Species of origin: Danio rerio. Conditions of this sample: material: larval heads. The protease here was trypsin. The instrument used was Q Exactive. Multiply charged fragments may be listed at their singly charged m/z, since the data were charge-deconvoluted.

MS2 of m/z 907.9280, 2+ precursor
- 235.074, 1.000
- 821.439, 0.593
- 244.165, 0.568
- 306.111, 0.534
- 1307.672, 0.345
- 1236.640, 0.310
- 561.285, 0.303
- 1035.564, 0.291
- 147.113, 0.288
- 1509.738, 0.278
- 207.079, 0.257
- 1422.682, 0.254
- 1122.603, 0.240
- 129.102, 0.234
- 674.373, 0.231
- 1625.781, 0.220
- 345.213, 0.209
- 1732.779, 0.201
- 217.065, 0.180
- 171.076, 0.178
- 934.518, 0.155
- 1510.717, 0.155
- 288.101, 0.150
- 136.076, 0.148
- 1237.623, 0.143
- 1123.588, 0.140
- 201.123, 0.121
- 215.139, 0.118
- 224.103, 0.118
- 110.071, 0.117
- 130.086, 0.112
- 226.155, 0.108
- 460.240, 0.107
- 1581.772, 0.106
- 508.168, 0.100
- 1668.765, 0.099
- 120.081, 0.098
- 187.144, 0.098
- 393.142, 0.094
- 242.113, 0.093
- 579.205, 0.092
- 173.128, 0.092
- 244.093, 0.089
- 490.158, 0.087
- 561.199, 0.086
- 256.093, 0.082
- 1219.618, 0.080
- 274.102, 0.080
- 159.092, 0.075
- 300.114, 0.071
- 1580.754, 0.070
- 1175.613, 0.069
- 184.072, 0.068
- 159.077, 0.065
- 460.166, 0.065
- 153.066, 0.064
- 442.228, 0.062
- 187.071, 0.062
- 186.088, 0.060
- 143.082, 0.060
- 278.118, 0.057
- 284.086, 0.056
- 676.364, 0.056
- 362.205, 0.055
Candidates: {"M(ox)SASDANSTIFLTDTPK": "99%"}
PTMs: oxidation on M1 | Theoretical neutral mass: 1813.8404 Da | Intensity explained: 76%
Annotation:
- 235.074, 1.000 [b2]
- 821.439, 0.593 [y7]
- 244.165, 0.568 [y2]
- 306.111, 0.534 [b3]
- 1307.672, 0.345 [y12]
- 1236.640, 0.310 [y11]
- 561.285, 0.303 [y5]
- 1035.564, 0.291 [y9]
- 147.113, 0.288 [y1]
- 1509.738, 0.278 [y14]
- 207.079, 0.257 [a2]
- 1422.682, 0.254 [unknown]
- 1122.603, 0.240 [y10]
- 129.102, 0.234 [y1-H2O]
- 674.373, 0.231 [y6]
- 1625.781, 0.220 [unknown]
- 345.213, 0.209 [y3]
- 1732.779, 0.201 [unknown]
- 217.065, 0.180 [b2-H2O]
- 171.076, 0.178 [b2-CH4SO]
- 934.518, 0.155 [y8]
- 1510.717, 0.155 [unknown]
- 288.101, 0.150 [b3-H2O]
- 136.076, 0.148 [unknown]
- 1237.623, 0.143 [unknown]
- 1123.588, 0.140 [unknown]
- 201.123, 0.121 [unknown]
- 215.139, 0.118 [TI internal]
- 224.103, 0.118 [unknown]
- 110.071, 0.117 [unknown]
- 130.086, 0.112 [y1-NH3]
- 226.155, 0.108 [y2-H2O]
- 460.240, 0.107 [y4]
- 1581.772, 0.106 [unknown]
- 508.168, 0.100 [b5]
- 1668.765, 0.099 [unknown]
- 120.081, 0.098 [imm. F]
- 187.144, 0.098 [TI-CO internal]
- 393.142, 0.094 [b4]
- 242.113, 0.093 [b3-CH4SO]
- 579.205, 0.092 [b6]
- 173.128, 0.092 [unknown]
- 244.093, 0.089 [unknown]
- 490.158, 0.087 [b5-H2O]
- 561.199, 0.086 [b6-H2O]
- 256.093, 0.082 [ASD-H2O internal]
- 1219.618, 0.080 [y11-NH3]
- 274.102, 0.080 [ASD internal]
- 159.092, 0.075 [unknown]
- 300.114, 0.071 [unknown]
- 1580.754, 0.070 [y15]
- 1175.613, 0.069 [unknown]
- 184.072, 0.068 [unknown]
- 159.077, 0.065 [SA internal]
- 460.166, 0.065 [unknown]
- 153.066, 0.064 [unknown]
- 442.228, 0.062 [y4-H2O]
- 187.071, 0.062 [DA internal]
- 186.088, 0.060 [AN internal]
- 143.082, 0.060 [unknown]
- 278.118, 0.057 [a3]
- 284.086, 0.056 [unknown]
- 676.364, 0.056 [unknown]
- 362.205, 0.055 [TIF internal]